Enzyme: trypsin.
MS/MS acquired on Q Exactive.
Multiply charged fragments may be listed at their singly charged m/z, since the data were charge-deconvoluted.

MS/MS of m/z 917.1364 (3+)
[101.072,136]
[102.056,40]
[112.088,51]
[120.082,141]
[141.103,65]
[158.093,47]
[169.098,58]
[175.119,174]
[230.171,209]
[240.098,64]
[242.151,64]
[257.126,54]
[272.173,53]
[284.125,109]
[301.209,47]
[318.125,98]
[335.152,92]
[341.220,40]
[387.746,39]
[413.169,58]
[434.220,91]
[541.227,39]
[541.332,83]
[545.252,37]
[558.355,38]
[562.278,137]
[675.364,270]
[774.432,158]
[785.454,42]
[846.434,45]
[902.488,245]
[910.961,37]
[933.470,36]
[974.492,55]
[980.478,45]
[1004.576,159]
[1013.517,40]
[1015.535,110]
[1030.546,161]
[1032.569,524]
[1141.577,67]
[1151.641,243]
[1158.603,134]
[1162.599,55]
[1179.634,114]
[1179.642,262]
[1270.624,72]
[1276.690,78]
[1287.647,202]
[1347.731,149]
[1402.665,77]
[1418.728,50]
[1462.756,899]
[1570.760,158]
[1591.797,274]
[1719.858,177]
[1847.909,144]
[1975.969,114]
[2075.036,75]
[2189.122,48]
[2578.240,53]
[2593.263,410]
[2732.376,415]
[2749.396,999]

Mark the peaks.
y1: 175.119
y2: 335.152
y3: 434.220
y4: 562.278
y5: 675.364
y6: 774.432
y7: 902.488
y8: 1030.546
y9: 1158.603
y10: 1287.647
y11: 1402.665
y13: 1570.760
b1: 301.209
b3: 558.355
b7: 1032.569
b8: 1179.634
b9: 1276.690
b10: 1347.731
b11: 1462.756
b12: 1591.797
b13: 1719.858
b14: 1847.909
b15: 1975.969
b16: 2075.036
y1-NH3: 158.093
y2-NH3: 318.125
y4-NH3: 545.252
y8-NH3: 1013.517
y9-NH3: 1141.577
y10-NH3: 1270.624
b3-NH3: 541.332
b5-NH3: 785.454
b7-NH3: 1015.535
b8-NH3: 1162.599
a7: 1004.576
a8: 1151.641
prec: 2749.396
int. PA-CO: 141.103
int. PA: 169.098
int. LQ: 242.151
int. QQ: 257.126
int. PAD: 284.125
int. QVL: 341.220
int. PADE: 413.169
int. PADEQ: 541.227
Imm-Q: 101.072
Imm-E: 102.056
Imm-R-NH3: 112.088
Imm-F: 120.082
cleaved tag: 230.171

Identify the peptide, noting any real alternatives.
[+229.1629]-ATRPFTEFPADEQQQVLQVC[+57.0215]R
Assignment confidence: almost certain

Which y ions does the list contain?
y1, y2, y3, y4, y5, y6, y7, y8, y9, y10, y11 and y13.